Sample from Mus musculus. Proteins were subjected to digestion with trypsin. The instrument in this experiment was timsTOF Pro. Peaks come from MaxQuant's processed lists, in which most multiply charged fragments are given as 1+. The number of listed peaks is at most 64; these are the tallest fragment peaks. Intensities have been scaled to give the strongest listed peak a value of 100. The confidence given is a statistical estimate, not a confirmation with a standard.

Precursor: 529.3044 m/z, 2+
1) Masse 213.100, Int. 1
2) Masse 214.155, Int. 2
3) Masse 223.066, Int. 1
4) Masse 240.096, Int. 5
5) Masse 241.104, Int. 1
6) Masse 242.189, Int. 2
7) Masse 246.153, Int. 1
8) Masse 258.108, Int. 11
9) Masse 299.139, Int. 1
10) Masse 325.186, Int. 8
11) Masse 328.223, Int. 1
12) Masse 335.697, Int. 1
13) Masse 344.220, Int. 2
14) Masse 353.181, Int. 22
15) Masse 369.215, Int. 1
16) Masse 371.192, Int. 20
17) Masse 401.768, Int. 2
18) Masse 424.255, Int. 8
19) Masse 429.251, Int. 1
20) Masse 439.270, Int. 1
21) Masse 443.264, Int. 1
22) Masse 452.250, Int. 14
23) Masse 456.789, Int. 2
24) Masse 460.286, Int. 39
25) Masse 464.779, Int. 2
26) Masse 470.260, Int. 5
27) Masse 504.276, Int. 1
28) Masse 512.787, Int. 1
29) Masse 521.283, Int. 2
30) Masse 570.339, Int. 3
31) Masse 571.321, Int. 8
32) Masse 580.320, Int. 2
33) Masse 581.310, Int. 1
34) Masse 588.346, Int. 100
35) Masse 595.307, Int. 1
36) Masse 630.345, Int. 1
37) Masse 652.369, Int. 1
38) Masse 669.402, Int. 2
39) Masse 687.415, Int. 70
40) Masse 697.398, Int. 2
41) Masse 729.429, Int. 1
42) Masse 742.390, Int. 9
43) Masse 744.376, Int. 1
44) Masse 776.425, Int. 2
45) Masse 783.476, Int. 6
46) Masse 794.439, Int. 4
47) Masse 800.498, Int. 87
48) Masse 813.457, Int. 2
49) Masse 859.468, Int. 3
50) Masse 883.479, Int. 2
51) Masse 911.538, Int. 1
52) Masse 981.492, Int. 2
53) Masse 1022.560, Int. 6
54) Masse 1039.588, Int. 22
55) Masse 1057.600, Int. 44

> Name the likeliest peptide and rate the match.
1. EQLVQK[+86.0368]AR	90%

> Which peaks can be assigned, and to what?
240.096 [b2-H2O], 246.153 [y2], 258.108 [b2], 335.697 [y5-NH3 2+], 353.181 [b3-H2O], 371.192 [b3], 443.264 [y3-NH3], 452.250 [b4-H2O], 460.286 [y3], 464.779 [y7 2+], 470.260 [b4], 570.339 [y4-H2O], 571.321 [y4-NH3], 588.346 [y4], 687.415 [y5], 783.476 [y6-NH3], 794.439 [b6-H2O], 800.498 [y6], 883.479 [b7], 1057.600 [precursor]

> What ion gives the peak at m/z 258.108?
The ion b2 accounts for m/z 258.108: the first 2 residues (EQ), charge 1+.

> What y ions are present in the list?
y2, y3, y4, y5, y6 and y7.

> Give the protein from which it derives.
14-3-3 protein gamma (Ywhag, P61982), residues 5 to 12.

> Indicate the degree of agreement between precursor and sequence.
With a calculated m/z of 529.3037, the error comes to +1.4 ppm.